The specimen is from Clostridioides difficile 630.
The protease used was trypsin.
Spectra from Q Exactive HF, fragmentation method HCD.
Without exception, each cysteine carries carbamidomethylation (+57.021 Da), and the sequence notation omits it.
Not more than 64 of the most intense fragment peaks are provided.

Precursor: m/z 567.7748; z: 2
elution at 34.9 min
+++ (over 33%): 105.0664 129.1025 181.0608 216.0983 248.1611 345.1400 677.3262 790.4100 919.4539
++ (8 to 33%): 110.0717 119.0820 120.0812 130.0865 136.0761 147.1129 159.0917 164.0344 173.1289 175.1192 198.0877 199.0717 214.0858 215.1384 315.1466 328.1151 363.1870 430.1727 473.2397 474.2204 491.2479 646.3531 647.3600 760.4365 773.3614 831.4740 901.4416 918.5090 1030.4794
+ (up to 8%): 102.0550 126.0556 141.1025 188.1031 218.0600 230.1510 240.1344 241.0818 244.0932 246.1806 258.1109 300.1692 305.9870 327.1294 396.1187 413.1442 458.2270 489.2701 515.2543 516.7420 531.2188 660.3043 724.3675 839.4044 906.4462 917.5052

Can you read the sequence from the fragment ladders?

The precursor sits at m/z 567.7748 with charge 2+, so the neutral mass is 1133.535 Da.

Series: y; read from: C-terminus; start: water plus a proton (19.018):
y1 147.1129: +128.0951 = K
y2 248.1611: +101.0482 = T
y3 363.1870: +115.0259 = D
y4 491.2479: +128.0609 = Q
y5 677.3262: +186.0783 = W
y6 790.4100: +113.0838 = L/I
y7 919.4539: +129.0439 = E
Remaining mass between the last y ion and MH+: 215.09 = maybe N + T, or Q + S; order not shown

b series, read from the N-terminus, beginning at a proton (1.007):
b2 216.0983: +215.0910 = maybe N + T, or Q + S; order not shown
b3 345.1400: +129.0417 = E
b4 458.2270: +113.0870 = L/I

What the steps support is {215.0910}ELWQDTK; they leave the rest open. L is written for L/I.

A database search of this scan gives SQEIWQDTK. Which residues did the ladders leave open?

215.0910 = SQ (calculated 215.091)
Its calculated mass is 1133.535 Da, and the precursor gives 1133.535.

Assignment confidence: near certain
Fragment assignments: 147.1129: y1 +K, 248.1611: y2 +T, 363.1870: y3 +D, 491.2479: y4 +Q, 677.3262: y5 +W, 790.4100: y6 +I, 919.4539: y7 +E, 216.0983: b2 +SQ, 345.1400: b3 +E, 458.2270: b4 +I, 129.1025: y1-H2O, 130.0865: y1-NH3, 230.1510: y2-H2O, 473.2397: y4-H2O, 474.2204: y4-NH3, 660.3043: y5-NH3, 901.4416: y7-H2O, 1030.4794: y8-NH3, 515.2543: y8-H2O 2+, 198.0877: b2-H2O, 199.0717: b2-NH3, 327.1294: b3-H2O, 328.1151: b3-NH3, 188.1031: a2, 244.0932: internal QD, 258.1109: internal QE, 300.1692: internal IW, 315.1466: internal WQ, 430.1727: internal WQD, 531.2188: internal WQDT, 102.0550: imm(E), 159.0917: imm(W)